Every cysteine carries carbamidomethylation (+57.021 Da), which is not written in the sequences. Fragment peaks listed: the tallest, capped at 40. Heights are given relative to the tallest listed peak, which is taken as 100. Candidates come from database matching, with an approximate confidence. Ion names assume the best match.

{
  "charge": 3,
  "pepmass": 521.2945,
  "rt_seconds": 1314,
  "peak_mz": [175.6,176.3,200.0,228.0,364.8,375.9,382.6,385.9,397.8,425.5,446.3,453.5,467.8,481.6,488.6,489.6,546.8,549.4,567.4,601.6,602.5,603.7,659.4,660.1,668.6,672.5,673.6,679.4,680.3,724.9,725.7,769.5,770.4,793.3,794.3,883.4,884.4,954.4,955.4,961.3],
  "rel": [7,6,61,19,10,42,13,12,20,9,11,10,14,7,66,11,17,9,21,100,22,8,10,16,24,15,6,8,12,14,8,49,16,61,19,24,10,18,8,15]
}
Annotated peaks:
ion	m/z
y5	601.6
y4	488.6
b7	793.3
y7	769.5
y12++	668.6
y8	883.4
y5 isotope	602.5
b7 isotope	794.3
y9	954.4
y10++	546.8
y7 isotope	770.4
y6	672.5
b9	961.3
y13++	724.9
y4 isotope	489.6
y12-H2O++	659.4
y8 isotope	884.4
y10+++	364.8
y9 isotope	955.4
b6	679.4
b9++	481.6
y6 isotope	673.6
Shortlist:
#1 LIEDHANPALLSLR (almost certain)
Modified residues: none; Monoisotopic mass: 1560.8624 Da; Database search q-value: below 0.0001; Neutral mass: 1560.862 Da; Order not fixed by the main ion series: E3-D4, L11-R14

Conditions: Species in the dataset: Drosophila melanogaster and Homo sapiens. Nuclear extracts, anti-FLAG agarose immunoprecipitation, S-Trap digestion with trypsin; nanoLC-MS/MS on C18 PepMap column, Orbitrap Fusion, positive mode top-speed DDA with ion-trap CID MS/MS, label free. Sample details: strain: S2. Digest: trypsin. Acquisition instrument: Orbitrap Fusion. Expect fragment mass errors of up to 0.5 m/z.